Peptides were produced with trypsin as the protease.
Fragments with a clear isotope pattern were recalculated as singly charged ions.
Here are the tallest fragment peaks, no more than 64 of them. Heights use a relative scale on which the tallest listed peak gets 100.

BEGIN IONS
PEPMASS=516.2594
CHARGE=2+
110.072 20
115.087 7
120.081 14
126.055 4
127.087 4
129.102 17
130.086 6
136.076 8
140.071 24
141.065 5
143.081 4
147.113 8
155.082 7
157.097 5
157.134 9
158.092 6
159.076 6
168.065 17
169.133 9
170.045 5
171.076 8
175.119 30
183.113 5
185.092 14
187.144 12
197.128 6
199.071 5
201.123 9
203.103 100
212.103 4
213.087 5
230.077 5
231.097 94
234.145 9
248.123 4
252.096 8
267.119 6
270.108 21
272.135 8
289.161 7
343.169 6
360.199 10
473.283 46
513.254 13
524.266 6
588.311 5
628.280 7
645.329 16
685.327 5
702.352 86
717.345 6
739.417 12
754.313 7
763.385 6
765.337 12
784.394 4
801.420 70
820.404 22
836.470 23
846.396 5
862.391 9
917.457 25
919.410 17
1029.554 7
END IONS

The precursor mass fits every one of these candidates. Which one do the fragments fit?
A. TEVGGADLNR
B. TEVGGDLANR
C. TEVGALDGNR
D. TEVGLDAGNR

The answer is TEVGGDLANR, option B. b and y ion matches: 7 for A, 9 for B, 6 for C and 6 for D.

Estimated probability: 99%
Matched peaks: a2 at 203.103; b2 at 231.097; y7 at 702.352; y8 at 801.420; y4 at 473.283; y1 at 175.119; internal VG-CO at 129.102; y6 at 645.329; y3 at 360.199; y2-NH3 at 272.135; y2 at 289.161; y1-NH3 at 158.092; y3-NH3 at 343.169; internal VG at 157.097; b2-H2O at 213.087; y7-NH3 at 685.327; y5 at 588.311; internal GGD at 230.077; y8-NH3 at 784.394